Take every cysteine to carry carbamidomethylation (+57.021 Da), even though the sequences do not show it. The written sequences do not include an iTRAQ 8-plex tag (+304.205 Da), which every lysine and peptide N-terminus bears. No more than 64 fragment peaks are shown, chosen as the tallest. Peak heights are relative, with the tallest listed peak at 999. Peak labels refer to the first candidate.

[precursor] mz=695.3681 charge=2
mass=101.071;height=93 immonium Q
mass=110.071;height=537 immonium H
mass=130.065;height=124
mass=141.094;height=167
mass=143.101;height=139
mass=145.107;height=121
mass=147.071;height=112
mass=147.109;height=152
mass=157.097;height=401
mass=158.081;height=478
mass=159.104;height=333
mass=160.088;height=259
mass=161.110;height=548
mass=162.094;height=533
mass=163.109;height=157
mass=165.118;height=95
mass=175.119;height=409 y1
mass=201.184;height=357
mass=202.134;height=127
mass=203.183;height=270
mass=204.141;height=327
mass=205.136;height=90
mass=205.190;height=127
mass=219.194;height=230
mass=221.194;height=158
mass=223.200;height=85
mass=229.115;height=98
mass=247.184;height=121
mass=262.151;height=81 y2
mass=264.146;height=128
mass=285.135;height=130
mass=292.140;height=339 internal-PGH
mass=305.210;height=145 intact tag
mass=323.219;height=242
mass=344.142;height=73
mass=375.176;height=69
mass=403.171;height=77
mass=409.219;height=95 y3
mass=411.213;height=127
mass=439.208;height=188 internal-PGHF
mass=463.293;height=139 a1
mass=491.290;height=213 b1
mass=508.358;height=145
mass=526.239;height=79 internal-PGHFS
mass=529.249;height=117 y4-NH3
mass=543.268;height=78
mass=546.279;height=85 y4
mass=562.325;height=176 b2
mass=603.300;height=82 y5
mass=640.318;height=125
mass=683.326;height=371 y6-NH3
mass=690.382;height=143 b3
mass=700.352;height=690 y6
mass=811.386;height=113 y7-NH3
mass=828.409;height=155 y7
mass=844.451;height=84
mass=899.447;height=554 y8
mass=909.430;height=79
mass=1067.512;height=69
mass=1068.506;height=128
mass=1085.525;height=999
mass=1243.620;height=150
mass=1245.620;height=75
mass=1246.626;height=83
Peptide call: WAQPGHFSR [almost certain, 99%]
Modified residues: only the fixed ones
Calculated mass: 1388.7256 Da
Intensity explained: 36%
Source protein: Photosystem I P700 chlorophyll a apoprotein A1 (psaA, A0T0L9)
Position in protein: 29-37
Organism: Phaeodactylum tricornutum

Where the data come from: Organism: Phaeodactylum tricornutum. The sample: material: cells. Proteins were proteolysed with trypsin. Tandem mass spectra were obtained on LTQ Orbitrap Velos.